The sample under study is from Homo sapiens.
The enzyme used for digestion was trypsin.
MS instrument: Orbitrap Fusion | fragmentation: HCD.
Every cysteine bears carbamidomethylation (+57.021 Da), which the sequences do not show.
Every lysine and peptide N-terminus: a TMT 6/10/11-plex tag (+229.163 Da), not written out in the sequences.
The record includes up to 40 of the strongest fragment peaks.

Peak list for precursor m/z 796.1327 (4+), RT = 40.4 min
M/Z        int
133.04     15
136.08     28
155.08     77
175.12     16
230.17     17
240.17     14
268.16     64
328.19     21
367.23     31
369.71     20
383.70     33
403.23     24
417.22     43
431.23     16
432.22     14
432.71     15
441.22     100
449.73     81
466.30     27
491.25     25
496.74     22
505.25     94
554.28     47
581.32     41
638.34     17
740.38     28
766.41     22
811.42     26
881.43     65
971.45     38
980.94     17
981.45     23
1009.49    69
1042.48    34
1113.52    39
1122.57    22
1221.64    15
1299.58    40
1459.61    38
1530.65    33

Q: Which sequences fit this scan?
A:
1. HVN(deam)GQDQIVPGLYACGEAACASVHGANR [very strong]

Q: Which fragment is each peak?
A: 133.04 imm. C(cam), 136.08 imm. Y, 155.08 int(PG), 175.12 y1, 230.17 whole tag, 268.16 int(PGL), 367.23 b1, 383.70 b5 2+, 417.22 y4, 431.23 int(PGLY), 432.22 b6-H2O 2+, 432.71 b6-NH3 2+, 441.22 b6 2+, 466.30 b2, 496.74 b7-NH3 2+, 505.25 b7 2+, 554.28 y5, 581.32 b3, 638.34 b4, 740.38 y7, 766.41 b5, 811.42 y8, 881.43 b6, 971.45 y9, 980.94 y19 2+, 1009.49 b7, 1042.48 y10, 1113.52 y11, 1122.57 b8, 1221.64 b9, 1299.58 y13, 1459.61 y14, 1530.65 y15